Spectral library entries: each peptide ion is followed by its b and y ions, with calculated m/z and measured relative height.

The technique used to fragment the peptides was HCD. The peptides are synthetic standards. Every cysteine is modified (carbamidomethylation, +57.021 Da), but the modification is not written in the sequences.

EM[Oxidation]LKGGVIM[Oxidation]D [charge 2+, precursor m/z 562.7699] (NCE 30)
848.455 : 0.14 y8
844.460 : 0.23 b8
735.371 : 0.07 y7
731.376 : 0.17 b7
632.307 : 0.02 b6
607.276 : 0.02 y6
518.264 : 0.02 b4
496.251 : 0.04 b9^2+
422.733 : 0.05 b8^2+
394.164 : 0.18 y3
390.169 : 0.05 b3
366.191 : 0.02 b7^2+
281.080 : 1.00 y2
277.085 : 0.13 b2
134.045 : 0.03 y1

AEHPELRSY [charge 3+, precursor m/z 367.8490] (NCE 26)
764.394 : 1.00 y6
667.341 : 0.14 y5
564.241 : 0.03 b5
538.298 : 0.20 y4
515.751 : 0.36 y8^2+
460.733 : 0.02 b8^2+
451.230 : 0.20 y7^2+
425.214 : 0.11 y3
417.217 : 0.02 b7^2+
382.701 : 0.33 y6^2+
338.146 : 0.11 b3
269.113 : 0.01 y2
201.087 : 0.02 b2
182.081 : 0.08 y1
169.577 : 0.02 b3^2+

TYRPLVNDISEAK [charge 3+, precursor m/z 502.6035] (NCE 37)
959.495 : 0.23 b8
875.447 : 0.02 y8
844.468 : 0.04 b7
776.378 : 0.22 y7
730.425 : 0.26 b6
702.878 : 0.03 y12^2+
662.336 : 0.18 y6
631.356 : 1.00 b5
621.346 : 0.05 y11^2+
547.309 : 0.26 y5
518.272 : 0.07 b4
480.251 : 0.02 b8^2+
434.225 : 0.75 y4
421.219 : 0.38 b3
365.716 : 0.03 b6^2+
347.193 : 0.11 y3
316.182 : 0.04 b5^2+
265.118 : 0.05 b2
259.640 : 0.02 b4^2+
218.150 : 0.64 y2
211.113 : 0.04 b3^2+
147.113 : 0.27 y1

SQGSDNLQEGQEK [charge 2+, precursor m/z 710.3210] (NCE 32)
1204.544 : 1.00 y11
1147.523 : 0.18 y10
1060.491 : 0.20 y9
945.464 : 0.22 y8
831.421 : 0.23 y7
718.337 : 0.38 y6
702.305 : 0.07 b7
602.776 : 0.01 y11^2+
590.278 : 0.43 y5
589.221 : 0.01 b6
475.178 : 0.04 b5
461.235 : 0.47 y4
404.214 : 0.04 y3
360.151 : 0.03 b4
276.155 : 0.11 y2
273.119 : 0.16 b3
216.098 : 0.63 b2
147.113 : 0.08 y1